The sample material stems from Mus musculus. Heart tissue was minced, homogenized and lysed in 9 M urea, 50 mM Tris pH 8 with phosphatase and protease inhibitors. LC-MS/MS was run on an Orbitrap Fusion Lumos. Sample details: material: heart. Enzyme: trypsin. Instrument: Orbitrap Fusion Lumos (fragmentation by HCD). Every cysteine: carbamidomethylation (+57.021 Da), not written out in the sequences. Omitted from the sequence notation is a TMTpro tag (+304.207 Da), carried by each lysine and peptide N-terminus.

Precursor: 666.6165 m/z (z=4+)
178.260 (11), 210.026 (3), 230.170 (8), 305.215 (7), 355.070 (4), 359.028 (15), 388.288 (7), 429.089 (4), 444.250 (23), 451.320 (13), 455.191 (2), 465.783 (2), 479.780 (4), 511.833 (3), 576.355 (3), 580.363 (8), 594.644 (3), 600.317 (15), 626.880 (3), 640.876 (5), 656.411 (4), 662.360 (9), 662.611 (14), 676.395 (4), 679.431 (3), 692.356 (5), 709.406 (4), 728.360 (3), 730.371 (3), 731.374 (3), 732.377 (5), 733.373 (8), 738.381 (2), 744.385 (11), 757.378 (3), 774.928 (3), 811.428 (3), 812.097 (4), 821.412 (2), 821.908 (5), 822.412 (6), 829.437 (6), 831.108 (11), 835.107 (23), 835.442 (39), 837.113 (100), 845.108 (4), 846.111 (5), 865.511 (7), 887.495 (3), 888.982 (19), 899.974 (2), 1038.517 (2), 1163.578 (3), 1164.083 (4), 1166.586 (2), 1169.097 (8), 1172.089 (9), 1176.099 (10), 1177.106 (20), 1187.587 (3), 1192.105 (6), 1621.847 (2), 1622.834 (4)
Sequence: RKEEEHMIDWVEK plus a sodium ion in place of a proton (+21.982 Da), site not determined
Chance of being right: 90%
Competing matches: none
Protein: ATP synthase peripheral stalk subunit b, mitochondrial (Atp5pb, Q9CQQ7) | Location: 209-221 | Organism: Mus musculus | Precursor neutral mass: 2662.437 Da
Peak annotations: 451.320 (y1), 580.363 (y2), 679.431 (y3), 865.511 (y4), 692.356 (y8++), 511.833 (b3++), 576.355 (b4++), 640.876 (b5++), 709.406 (b6++), 774.928 (b7++), 899.974 (b9++), 600.317 (b9+++), 738.381 (b12+++), 662.360 (precursor-NH3++++), 305.215 (intact tag), 662.611 (precursor-NH3++++ M+1)